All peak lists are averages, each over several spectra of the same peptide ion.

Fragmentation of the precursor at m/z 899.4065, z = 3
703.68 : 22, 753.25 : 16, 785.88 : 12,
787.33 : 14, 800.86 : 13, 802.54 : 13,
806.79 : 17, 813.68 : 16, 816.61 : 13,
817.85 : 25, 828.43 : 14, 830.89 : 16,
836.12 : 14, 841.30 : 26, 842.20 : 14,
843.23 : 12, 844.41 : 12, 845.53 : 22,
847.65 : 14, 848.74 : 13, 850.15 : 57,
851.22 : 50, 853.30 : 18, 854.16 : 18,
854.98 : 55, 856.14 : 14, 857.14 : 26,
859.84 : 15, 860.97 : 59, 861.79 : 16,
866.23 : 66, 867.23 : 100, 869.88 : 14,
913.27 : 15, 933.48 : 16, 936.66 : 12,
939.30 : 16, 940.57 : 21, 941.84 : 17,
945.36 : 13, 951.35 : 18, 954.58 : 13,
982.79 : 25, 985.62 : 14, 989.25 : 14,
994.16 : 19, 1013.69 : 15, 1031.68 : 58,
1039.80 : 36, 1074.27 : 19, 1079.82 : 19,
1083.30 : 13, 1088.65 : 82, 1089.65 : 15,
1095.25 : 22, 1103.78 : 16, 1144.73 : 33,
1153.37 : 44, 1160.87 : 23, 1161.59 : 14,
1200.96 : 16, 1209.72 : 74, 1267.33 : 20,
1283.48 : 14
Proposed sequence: YDLENSELEVVSC(+57.02)S(+79.97)PVDKEYIK [likely]; YDLENSELEVVS(+79.97)C(+57.02)SPVDKEYIK [long shot]
Fragment annotation (top candidate): y18++ or b19-H3PO4++ = 1088.65, y20++ = 1209.72, y17++ = 1031.68, y19++ = 1153.37, y18-H3PO4++ = 1039.80, b14++ or b15-H3PO4++ = 853.30, b16++ = 951.35, y13++ = 802.54

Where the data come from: Source species: Plasmodium falciparum. Fragmentation method: CID. The fragment scans are low resolution (about ±0.5 m/z).